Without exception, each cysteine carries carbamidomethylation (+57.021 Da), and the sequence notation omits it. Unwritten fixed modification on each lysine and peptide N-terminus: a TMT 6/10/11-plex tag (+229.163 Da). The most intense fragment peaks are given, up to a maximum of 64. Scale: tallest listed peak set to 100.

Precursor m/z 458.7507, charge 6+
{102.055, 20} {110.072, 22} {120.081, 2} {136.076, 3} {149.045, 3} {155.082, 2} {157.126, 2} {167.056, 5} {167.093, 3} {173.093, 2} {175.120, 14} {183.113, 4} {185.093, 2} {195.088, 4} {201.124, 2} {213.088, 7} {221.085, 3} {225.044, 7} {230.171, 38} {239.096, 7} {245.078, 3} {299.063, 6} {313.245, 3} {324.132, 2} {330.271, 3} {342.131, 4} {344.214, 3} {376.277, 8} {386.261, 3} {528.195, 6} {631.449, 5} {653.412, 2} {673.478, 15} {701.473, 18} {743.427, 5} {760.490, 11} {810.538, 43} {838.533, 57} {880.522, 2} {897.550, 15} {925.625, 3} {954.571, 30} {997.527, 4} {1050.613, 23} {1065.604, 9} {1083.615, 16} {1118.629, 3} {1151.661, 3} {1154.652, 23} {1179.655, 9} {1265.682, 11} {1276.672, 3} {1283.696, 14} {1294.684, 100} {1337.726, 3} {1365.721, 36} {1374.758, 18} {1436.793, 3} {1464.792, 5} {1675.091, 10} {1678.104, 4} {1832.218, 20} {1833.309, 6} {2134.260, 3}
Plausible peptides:
1) NKHPDEDAVEAEGHEVKR (99%)
PTMs: only the fixed ones
Chemical formula: C109[13C]12H194N31[15N]3O38
Precursor mass error: -0.1 ppm
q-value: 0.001
From protein: Serine/threonine-protein phosphatase 4 regulatory subunit 2 (PPP4R2, Q9NY27)
Protein's organism: Homo sapiens
Observed mass: 2746.461 Da
Residues whose order the peaks leave open: P4-D5, V16-K17
Ion assignments: b7 at 1294.684; b3 at 838.533; a3 at 810.538; intact tag at 230.171; b8 at 1365.721; y6 at 954.571; y8 at 1154.652; b5 at 1050.613; imm. H at 110.072; imm. E at 102.055; b2 at 701.473; y7 at 1083.615; y5 at 897.550; a2 at 673.478; y1 at 175.120; y9 at 1283.696; y9-H2O at 1265.682; y4 at 760.490; b6 at 1179.655; y7-H2O at 1065.604; internal-PD at 213.088; internal-PDEDA at 528.195; y3 at 631.449; b9 at 1464.792; internal-GH at 195.088; internal-PDE at 342.131; b1 at 344.214; b7-H2O at 1276.672; a8 at 1337.726; internal-GH-CO at 167.093; internal-DE at 245.078; a9 at 1436.793; a6 at 1151.661; internal-PD-CO at 185.093; internal-EGH at 324.132; y5-NH3 at 880.522

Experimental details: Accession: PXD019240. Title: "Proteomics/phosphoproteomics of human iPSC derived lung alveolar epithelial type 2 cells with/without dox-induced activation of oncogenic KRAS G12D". organism=Homo sapiens. Sample details: strain: iPSC line with NKX2-1 GFP and SFTPC tdTomato reporters; material: iPSC-derived alveolar epithelial type 2 cells; genotype: doxycycline-inducible KRAS G12D in AAVS1; extract: whole proteome; tmt mix: doxycycline vs vehicle. The proteins had been digested by trypsin. Instrument = Q Exactive HF-X. Multiply charged fragments may be listed at their singly charged m/z, since the data were charge-deconvoluted.